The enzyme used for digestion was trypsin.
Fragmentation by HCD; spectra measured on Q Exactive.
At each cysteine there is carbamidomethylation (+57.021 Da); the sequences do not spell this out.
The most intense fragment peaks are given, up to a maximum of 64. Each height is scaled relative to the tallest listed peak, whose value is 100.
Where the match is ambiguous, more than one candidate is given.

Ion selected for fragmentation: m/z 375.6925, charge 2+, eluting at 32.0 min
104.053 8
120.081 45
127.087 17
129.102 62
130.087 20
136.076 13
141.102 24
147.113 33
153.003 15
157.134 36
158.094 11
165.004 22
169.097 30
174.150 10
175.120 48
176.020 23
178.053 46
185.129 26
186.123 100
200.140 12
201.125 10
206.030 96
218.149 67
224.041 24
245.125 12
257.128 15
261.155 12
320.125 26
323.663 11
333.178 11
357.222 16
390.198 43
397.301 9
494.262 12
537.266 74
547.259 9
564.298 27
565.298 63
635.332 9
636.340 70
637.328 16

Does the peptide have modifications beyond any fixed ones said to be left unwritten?
Nope.

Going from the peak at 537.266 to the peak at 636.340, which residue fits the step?
Observed 99.074, residue mass 99.068, matched to valine (V).

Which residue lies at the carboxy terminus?
Residue: lysine (K).

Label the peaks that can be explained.
120.081 = immonium F, 129.102 = y_1-H2O, 130.087 = y_1-NH3, 147.113 = y_1, 186.123 = a_2, 200.140 = y_2-H2O, 201.125 = y_2-NH3, 218.149 = y_2, 320.125 = internal FGD, 333.178 = y_3, 390.198 = y_4, 537.266 = y_5, 636.340 = y_6

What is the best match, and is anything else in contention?
NVFGDAK
Probability correct: 0.99

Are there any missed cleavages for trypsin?
None present.

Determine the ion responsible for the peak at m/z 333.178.
The identity of the m/z 333.178 peak is y_3: the last 3 residues (DAK), charge 1+.

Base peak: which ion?
Ion: a_2. m/z: 186.123. Corresponds to the first 2 residues (NV), charge 1+, minus CO.